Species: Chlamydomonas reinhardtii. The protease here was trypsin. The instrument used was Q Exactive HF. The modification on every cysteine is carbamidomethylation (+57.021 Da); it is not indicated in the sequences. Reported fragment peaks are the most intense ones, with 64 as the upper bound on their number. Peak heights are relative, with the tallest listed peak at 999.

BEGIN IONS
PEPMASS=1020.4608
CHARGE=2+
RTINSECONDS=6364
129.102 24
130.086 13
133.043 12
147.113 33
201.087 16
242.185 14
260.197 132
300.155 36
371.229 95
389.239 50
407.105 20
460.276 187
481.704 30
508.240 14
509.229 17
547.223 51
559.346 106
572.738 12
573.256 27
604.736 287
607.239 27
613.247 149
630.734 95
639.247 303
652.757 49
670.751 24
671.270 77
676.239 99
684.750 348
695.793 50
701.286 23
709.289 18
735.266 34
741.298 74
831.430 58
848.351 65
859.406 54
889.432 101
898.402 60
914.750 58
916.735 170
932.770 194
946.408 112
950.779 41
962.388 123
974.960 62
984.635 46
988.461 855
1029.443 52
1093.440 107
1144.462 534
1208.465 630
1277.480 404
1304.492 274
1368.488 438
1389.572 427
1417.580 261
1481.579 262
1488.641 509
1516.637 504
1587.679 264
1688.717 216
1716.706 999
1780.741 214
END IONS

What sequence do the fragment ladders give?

For precursor m/z 1020.4608 and charge 2+: neutral mass 2038.907 Da.

Here is the y series, read from the C-terminus and starting from water plus a proton (19.018):
y1 147.113: +128.095 = K
y2 260.197: +113.084 = L/I
y3 389.239: +129.042 = E
y4 460.276: +71.037 = A
y5 559.346: +99.070 = V
Last y ion to whole peptide (MH+): 1480.57 = an unread stretch

Beginning at a proton (1.007), read the b ions from the N-terminus:
b? 735.266: +734.259 = an unread stretch
b? 848.351: +113.085 = L/I
b? 962.388: +114.037 = N
b? 1093.440: +131.052 = M
b? 1208.465: +115.025 = D
b? 1368.488: +160.023 = C(+57.02)
b? 1481.579: +113.091 = L/I
b? 1780.741: +299.162 = a mass that would fit L/I + W
Delta (MH+ - H2O - last b): 241.16 = a mass that would fit K + L/I

Partial sequence: [gap 734.259]LNMDCLVAELK. Read L as L or I.

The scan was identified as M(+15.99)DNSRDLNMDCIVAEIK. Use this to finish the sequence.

Gap 734.259 -> M(+15.99)DNSRD (734.265)
Whole peptide: calculated 2038.912 Da, measured 2038.907.

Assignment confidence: 0.99
Fragment matches:
  129.10 y1-H2O
  130.09 y1-NH3
  133.04 immonium C(cam)
  147.11 y1
  242.19 y2-H2O
  260.20 y2
  300.16 int(VAE)
  371.23 y3-H2O
  389.24 y3
  407.11 int(MDC)
  460.28 y4
  481.70 b8 2+
  547.22 b9 2+
  559.35 y5
  604.74 b10 2+
  671.27 b6-CH4SO
  676.24 b11-NH3 2+
  684.75 b11 2+
  735.27 b6
  741.30 b12 2+
  848.35 b7
  889.43 y15 2+
  898.40 b8-CH4SO
  962.39 b8
  988.46 precursor-CH4SO 2+
  1029.44 b9-CH4SO
  1093.44 b9
  1144.46 b10-CH4SO
  1208.47 b10
  1304.49 b11-CH4SO
  1368.49 b11
  1417.58 b12-CH4SO
  1481.58 b12
  1587.68 b14-CH4SO
  1780.74 b15